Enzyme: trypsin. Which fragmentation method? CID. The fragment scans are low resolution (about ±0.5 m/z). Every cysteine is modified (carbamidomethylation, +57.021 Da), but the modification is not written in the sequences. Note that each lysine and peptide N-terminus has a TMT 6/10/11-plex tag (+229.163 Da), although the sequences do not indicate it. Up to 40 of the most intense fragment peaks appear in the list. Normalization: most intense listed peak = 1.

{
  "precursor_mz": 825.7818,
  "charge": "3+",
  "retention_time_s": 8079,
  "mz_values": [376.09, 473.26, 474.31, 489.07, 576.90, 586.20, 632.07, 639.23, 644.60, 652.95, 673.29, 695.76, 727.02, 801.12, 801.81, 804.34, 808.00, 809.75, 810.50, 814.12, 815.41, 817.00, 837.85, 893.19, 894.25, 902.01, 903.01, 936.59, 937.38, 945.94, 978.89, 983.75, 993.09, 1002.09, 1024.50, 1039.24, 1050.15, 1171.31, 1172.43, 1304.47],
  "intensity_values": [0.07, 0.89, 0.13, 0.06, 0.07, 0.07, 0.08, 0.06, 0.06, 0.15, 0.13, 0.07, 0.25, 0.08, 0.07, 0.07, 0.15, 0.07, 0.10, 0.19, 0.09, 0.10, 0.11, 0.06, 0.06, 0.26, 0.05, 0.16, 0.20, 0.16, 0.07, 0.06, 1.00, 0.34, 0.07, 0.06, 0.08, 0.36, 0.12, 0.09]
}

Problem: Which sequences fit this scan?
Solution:
1. QGPSQPLSFPENYQSLPK	99%

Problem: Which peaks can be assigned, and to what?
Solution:
376.09: y1
473.26: y2
474.31: y2 isotope
652.95: y9++
673.29: y4
801.12: y5
837.85: b13++
902.01: b14++
936.59: b15-H2O++
937.38: b7
945.94: b15++
993.09: b16-H2O++
1002.09: b16++
1024.50: b8
1171.31: b9
1172.43: b9 isotope
1304.47: y9

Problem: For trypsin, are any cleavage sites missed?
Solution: It has none.

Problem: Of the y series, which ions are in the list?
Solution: y1, y2, y4, y5 and y9.

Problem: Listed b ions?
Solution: b7, b8, b9, b13, b14, b15 and b16.